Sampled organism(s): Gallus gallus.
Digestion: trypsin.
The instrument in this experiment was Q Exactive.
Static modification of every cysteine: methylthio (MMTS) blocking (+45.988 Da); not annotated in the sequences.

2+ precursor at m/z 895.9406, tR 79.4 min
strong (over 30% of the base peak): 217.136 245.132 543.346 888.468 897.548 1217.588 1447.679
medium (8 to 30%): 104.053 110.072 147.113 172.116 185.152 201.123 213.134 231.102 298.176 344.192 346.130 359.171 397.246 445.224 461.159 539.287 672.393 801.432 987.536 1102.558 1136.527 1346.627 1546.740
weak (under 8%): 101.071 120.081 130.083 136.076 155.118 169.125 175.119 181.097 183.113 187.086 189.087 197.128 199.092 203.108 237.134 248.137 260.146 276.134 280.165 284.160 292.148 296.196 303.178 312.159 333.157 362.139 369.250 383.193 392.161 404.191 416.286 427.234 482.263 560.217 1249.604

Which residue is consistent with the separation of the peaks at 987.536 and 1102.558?
Measured gap 115.022 versus residue mass 115.027: a match to aspartate (D).

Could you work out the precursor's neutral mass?
1789.867 Da. Working: subtract the proton mass 1.00728 from the m/z, then multiply by 2.

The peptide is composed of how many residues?
The peptide is 16 residues long.

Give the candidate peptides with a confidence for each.
MLVTEDDVSEEPTVVK
Probability correct: 99%

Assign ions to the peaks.
147.11 = y1, 543.35 = y5, 672.39 = y6, 801.43 = y7, 888.47 = y8, 987.54 = y9, 1102.56 = y10, 1217.59 = y11, 1346.63 = y12, 1447.68 = y13, 1546.74 = y14, 245.13 = b2, 427.23 = b4-H2O, 217.14 = a2, 183.11 = int VT-H2O, 201.12 = int VT, 280.17 = int PTV-H2O, 298.18 = int PTV, 397.25 = int PTVV, 104.05 = Imm-M

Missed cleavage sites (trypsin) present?
The peptide contains none.

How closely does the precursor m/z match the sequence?
That is an error of +0.6 ppm, since the calculated m/z is 895.9400.